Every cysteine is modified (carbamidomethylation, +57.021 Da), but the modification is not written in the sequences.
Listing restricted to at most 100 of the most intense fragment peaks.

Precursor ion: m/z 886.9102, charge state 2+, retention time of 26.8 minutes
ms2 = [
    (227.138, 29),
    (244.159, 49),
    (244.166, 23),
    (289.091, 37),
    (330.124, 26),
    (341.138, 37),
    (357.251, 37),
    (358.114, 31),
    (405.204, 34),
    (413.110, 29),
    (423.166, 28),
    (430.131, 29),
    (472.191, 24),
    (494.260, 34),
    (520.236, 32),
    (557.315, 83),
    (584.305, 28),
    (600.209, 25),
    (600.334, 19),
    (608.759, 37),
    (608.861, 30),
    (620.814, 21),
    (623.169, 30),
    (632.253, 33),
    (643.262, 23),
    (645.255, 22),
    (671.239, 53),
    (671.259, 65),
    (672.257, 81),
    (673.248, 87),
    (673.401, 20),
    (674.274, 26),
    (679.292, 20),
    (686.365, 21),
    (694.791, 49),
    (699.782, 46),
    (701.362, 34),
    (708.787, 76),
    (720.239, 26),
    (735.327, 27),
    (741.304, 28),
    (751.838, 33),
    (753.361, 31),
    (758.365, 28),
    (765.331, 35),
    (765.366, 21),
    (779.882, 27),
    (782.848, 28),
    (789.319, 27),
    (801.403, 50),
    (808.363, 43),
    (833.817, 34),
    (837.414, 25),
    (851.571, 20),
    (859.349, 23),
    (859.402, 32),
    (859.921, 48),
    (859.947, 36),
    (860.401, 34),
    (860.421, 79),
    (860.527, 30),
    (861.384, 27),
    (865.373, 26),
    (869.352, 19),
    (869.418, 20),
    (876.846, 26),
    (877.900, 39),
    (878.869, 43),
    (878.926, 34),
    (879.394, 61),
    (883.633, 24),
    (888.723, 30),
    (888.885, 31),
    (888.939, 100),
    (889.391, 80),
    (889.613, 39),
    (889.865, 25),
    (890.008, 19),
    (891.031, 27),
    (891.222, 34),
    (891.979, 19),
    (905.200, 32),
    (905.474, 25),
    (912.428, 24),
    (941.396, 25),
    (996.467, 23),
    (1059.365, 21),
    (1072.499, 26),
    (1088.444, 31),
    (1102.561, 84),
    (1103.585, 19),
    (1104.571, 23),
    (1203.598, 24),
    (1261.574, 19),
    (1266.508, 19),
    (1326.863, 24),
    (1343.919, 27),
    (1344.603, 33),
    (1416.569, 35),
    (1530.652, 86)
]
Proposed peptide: none found
Observed mass: 1771.806 Da

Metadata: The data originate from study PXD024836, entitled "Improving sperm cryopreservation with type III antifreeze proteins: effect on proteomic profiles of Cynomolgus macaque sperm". Recorded for this sample: organism: Macaca fascicularis; material: sperm. Protein cleavage by trypsin. Data acquired on timsTOF Pro.